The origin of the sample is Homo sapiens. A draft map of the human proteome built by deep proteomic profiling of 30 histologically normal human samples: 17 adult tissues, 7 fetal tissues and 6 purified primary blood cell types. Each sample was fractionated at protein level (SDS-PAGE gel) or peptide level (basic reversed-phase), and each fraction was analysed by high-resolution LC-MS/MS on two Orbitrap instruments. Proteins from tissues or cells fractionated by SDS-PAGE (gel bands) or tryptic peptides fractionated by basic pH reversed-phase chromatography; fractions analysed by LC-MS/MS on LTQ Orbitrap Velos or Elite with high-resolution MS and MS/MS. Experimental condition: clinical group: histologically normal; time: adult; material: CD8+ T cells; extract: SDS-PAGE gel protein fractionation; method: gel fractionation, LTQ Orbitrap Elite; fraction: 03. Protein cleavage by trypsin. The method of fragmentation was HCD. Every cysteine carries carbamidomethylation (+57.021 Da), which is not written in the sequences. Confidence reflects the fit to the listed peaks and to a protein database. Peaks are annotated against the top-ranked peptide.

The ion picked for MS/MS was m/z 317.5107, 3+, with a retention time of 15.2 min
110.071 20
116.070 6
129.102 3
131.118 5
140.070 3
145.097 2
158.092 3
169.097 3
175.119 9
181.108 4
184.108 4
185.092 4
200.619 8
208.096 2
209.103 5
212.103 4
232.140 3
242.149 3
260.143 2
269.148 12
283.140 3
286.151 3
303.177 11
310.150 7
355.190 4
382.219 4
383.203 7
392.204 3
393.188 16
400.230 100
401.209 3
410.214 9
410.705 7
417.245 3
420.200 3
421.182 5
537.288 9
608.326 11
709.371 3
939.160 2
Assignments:
y4 400.230
imm H 110.071
y5^2+ 269.148
y6 608.326
y3 303.177
y8-H2O^2+ 410.214
y5 537.288
y1 175.119
y4^2+ 200.619
y4-NH3 383.203
y8-NH3^2+ 410.705
internal TAH 310.150
internal AH 209.103
y4-H2O 382.219
internal AH-CO 181.108
y7^2+ 355.190
y7 709.371
y3-NH3 286.151
b2 242.149
y2 232.140
internal PA 169.097
y1-NH3 158.092
Best match: IQTAHPAGR (almost certain)
Mods: none | Chemical formula: C40H67N15O12 | Matched intensity: 77% | Bond coverage: 7 of 8 | From protein: Protein furry homolog-like (FRYL, O94915) | Protein positions: 1294-1302 | Organism: Homo sapiens | Measured neutral mass: 949.510 Da